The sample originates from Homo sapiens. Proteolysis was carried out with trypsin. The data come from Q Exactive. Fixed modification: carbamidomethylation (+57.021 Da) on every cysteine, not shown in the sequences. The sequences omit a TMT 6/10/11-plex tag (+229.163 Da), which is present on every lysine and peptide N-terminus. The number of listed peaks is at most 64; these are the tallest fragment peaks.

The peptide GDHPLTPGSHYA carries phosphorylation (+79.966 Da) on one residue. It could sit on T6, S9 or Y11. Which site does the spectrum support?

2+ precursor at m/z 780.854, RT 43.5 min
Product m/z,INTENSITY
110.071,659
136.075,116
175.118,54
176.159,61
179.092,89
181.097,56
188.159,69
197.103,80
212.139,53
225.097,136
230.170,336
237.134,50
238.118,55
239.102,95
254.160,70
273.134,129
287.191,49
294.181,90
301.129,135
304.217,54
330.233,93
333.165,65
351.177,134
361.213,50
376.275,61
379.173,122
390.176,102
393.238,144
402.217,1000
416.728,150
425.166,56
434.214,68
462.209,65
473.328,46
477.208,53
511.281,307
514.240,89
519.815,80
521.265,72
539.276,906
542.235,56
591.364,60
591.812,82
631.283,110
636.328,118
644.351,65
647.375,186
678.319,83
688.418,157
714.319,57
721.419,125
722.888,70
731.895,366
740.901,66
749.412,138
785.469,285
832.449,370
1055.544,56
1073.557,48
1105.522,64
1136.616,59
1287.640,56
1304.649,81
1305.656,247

The modification resides on T6; written in full, GDHPLT(+79.97)PGSHYA. The observation of y4+ at 477.208, b7++ at 514.240 and y6+ at 631.283 is consistent with T6 and inconsistent with S9. Localization to T6 is in line with y3+ at 390.176, b7++ at 514.240 and y6+ at 631.283; localization to Y11 is not.

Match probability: 99%
Fragment ions: b2+ 402.22, b3+ 539.28, H immonium 110.07, b6-H3PO4+ 832.45, whole tag 230.17, a3+ 511.28, b6-H3PO4++ 416.73, b5+ 749.41, int(SH) 225.10, int(HY) 301.13, int(HY-CO) 273.13, a5+ 721.42, int(PGSH) 379.17, b4+ 636.33, Y immonium 136.08, y6+ 631.28, y3+ 390.18, b7++ 514.24, int(SH-CO) 197.10, b3-H2O+ 521.27, y7-H3PO4+ 714.32, int(PGSHY) 542.24, y4+ 477.21, b1+ 287.19, b9-H3PO4+ 1073.56